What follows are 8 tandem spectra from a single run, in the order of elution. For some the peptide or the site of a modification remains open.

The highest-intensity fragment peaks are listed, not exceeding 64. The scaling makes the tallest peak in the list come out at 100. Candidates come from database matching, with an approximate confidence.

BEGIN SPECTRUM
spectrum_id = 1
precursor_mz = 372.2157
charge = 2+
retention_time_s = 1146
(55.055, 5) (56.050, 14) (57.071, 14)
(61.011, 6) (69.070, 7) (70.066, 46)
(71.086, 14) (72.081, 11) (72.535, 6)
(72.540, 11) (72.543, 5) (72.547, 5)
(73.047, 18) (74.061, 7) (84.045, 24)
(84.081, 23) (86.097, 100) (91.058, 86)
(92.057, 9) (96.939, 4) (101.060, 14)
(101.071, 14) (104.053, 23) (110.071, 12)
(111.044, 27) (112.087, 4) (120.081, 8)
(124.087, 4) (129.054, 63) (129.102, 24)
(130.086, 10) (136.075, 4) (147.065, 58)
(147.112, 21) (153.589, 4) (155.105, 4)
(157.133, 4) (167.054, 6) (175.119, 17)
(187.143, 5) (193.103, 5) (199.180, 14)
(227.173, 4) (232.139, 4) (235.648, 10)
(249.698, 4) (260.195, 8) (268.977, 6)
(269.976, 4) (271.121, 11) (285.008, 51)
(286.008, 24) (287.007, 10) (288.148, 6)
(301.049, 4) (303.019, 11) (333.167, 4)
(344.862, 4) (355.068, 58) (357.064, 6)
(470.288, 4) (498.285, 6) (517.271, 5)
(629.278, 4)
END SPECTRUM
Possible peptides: not identified

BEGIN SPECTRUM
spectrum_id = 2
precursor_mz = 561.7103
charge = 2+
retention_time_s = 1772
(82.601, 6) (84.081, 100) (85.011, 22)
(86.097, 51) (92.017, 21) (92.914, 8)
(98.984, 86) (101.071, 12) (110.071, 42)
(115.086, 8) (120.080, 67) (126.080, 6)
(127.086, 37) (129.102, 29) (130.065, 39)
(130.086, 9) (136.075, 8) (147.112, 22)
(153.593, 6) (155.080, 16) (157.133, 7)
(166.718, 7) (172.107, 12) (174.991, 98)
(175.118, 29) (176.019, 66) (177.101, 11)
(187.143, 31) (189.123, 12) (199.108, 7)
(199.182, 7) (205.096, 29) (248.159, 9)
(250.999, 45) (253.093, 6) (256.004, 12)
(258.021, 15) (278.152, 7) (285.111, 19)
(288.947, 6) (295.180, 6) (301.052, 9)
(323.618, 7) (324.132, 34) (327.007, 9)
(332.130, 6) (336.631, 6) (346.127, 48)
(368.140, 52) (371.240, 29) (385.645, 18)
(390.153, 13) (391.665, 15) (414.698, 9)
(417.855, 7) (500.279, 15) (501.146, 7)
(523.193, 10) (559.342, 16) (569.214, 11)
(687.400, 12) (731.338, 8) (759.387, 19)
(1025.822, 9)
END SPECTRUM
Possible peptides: no reliable match

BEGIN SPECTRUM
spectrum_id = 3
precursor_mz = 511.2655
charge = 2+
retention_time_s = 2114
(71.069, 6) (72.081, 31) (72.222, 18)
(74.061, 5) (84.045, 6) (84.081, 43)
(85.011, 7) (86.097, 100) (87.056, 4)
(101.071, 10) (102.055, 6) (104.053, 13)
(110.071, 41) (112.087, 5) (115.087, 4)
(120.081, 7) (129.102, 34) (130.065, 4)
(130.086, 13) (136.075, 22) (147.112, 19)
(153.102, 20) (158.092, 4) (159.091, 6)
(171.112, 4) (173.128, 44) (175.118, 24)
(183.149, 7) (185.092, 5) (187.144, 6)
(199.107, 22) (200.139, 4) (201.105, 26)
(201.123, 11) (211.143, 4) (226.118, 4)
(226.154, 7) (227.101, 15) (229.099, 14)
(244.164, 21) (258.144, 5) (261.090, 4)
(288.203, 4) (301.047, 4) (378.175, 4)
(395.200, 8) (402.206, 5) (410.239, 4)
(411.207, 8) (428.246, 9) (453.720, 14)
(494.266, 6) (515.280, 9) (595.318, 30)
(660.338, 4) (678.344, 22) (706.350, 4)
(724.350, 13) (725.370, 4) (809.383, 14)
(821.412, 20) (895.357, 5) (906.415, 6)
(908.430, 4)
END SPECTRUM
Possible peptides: no confident match

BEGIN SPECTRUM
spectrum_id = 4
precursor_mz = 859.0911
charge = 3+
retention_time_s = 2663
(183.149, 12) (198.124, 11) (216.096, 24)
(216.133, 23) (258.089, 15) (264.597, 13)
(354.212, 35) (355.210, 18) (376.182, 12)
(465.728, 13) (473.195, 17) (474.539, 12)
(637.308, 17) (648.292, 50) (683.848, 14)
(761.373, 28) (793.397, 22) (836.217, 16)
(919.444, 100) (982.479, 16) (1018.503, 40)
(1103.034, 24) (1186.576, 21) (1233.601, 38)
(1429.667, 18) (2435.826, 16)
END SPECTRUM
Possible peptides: unassigned

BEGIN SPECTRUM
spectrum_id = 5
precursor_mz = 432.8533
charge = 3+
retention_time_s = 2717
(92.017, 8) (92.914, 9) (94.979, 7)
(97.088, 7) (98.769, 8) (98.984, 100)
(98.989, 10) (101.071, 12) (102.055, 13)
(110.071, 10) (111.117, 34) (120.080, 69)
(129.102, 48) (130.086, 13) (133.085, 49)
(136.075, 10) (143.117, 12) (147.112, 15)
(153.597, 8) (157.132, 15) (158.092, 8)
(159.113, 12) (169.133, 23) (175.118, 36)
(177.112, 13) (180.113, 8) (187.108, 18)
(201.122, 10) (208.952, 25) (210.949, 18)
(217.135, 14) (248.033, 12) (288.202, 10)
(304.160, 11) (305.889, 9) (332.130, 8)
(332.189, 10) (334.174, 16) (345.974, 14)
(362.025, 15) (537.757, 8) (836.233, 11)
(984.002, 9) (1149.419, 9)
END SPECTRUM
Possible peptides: no reliable match

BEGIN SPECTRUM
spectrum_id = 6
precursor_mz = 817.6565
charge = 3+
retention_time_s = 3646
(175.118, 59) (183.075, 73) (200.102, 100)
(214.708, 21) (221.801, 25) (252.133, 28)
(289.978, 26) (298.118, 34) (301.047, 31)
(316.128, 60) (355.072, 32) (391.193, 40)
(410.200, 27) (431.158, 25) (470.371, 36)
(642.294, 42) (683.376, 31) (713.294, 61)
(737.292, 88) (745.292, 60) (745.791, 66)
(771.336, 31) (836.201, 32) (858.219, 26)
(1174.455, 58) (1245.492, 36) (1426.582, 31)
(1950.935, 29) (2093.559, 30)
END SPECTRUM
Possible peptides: unknown

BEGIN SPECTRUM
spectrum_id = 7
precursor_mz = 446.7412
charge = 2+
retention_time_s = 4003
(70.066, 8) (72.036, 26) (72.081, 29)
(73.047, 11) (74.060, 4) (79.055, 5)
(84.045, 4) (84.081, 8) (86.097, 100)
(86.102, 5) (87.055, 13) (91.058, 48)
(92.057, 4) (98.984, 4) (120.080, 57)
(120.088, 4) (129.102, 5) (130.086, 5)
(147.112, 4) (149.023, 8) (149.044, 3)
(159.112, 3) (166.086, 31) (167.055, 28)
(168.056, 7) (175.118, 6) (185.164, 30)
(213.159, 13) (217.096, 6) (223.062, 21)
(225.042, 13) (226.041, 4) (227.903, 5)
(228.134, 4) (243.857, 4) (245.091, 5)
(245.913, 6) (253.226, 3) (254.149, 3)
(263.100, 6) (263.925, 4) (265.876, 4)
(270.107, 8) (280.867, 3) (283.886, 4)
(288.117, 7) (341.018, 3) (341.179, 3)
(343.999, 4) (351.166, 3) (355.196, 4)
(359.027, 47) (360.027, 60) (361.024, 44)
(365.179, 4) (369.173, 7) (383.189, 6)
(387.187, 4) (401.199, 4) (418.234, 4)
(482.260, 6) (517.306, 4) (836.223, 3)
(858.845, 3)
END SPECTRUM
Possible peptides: no peptide assigned

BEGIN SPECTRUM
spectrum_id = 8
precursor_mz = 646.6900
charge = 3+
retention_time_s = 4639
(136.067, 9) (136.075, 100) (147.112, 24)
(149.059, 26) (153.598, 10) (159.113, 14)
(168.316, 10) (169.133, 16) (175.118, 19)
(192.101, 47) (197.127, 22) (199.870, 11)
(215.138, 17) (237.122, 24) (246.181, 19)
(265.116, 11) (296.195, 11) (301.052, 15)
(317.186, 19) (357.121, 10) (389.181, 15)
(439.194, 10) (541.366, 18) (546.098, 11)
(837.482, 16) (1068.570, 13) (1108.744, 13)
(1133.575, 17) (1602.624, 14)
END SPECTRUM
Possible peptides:
- YTTYERVEEILPVVVK	85%
Explained peaks: imm. Y 136.08, y1 147.11, a2 237.12, y2 246.18, b2 265.12, internal PVV 296.20, y5 541.37, y14(2+) 837.48

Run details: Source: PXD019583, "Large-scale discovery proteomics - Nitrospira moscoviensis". Species sampled: Nitrospira moscoviensis. Conditions of this sample: run type: fraction series; strain: M-1; genome: NZ_CP011801.1; material: cells; medium: NOB mineral salts medium with nitrite; setting: membrane bioreactor, steady state; extract: soluble protein fraction, high pH reversed-phase fractionated; fraction: high pH fraction 4. Protein cleavage by trypsin. Tandem mass spectra were obtained on Q Exactive.